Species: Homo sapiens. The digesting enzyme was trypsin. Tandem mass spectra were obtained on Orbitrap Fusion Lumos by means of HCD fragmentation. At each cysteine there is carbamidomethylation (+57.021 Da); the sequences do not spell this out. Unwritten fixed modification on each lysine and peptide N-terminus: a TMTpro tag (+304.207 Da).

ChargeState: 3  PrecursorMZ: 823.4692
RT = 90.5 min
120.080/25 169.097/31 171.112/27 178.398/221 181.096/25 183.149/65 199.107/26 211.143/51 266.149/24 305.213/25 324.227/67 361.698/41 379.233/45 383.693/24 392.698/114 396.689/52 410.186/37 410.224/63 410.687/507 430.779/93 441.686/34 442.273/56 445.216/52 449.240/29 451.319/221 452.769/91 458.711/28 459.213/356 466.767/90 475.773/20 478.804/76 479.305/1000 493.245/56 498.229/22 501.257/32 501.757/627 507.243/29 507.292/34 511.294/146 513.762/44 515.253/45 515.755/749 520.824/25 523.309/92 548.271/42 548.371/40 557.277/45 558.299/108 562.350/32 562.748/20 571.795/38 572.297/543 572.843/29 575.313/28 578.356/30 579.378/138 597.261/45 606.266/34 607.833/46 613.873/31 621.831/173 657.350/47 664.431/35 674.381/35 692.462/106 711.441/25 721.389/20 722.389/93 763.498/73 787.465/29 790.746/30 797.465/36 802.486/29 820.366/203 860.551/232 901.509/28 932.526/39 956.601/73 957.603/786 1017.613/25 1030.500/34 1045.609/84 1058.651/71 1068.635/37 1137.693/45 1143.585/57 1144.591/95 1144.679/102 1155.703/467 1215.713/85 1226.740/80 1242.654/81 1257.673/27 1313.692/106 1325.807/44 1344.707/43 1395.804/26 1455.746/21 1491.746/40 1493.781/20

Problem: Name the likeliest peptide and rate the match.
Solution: HS(+79.97)PNPLLVAPTPPALQK
Estimated confidence: 0.99
Alternative assignments: none

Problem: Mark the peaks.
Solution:
int AP: 169.097
int VA: 171.112
int PT-H2O: 181.096
int PL-CO: 183.149
int PT: 199.107
int PL: 211.143
int PPA: 266.149
whole tag: 305.213
int PLL: 324.227
b4-H3PO4++: 361.698
int PPAL: 379.233
b5-H3PO4++: 410.224
b4++: 410.687
y5++: 430.779
b1: 442.273
y1: 451.319
b5++: 459.213
b6-H3PO4++: 466.767
y6++: 479.305
b6-NH3++: 507.243
int PPALQ: 507.292
b2-H3PO4: 511.294
b6++: 515.755
y7-H2O++: 520.824
b7-H3PO4++: 523.309
y2-NH3: 562.350
b7++: 572.297
b8-H3PO4++: 572.843
y8++: 578.356
y2: 579.378
y9++: 613.873
b8++: 621.831
b9++: 657.350
y3: 692.462
y11-NH3++: 711.441
b4-H3PO4: 722.389
y4: 763.498
b4: 820.366
y5: 860.551
b6-H3PO4: 932.526
y6: 957.603
b6: 1030.500
b7-H3PO4: 1045.609
y7: 1058.651
y8-H2O: 1137.693
b7: 1143.585
b8-H3PO4: 1144.679
y8: 1155.703
b9-H3PO4: 1215.713
y9: 1226.740
b8: 1242.654
b9: 1313.692
y10: 1325.807
b11-H2O: 1493.781

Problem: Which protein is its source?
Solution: Histone-lysine N-methyltransferase, H3 lysine-79 specific (DOT1L, Q8TEK3), residues 470 to 486.

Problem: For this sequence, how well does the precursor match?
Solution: From the calculated m/z, 823.4689, an error of +0.3 ppm follows.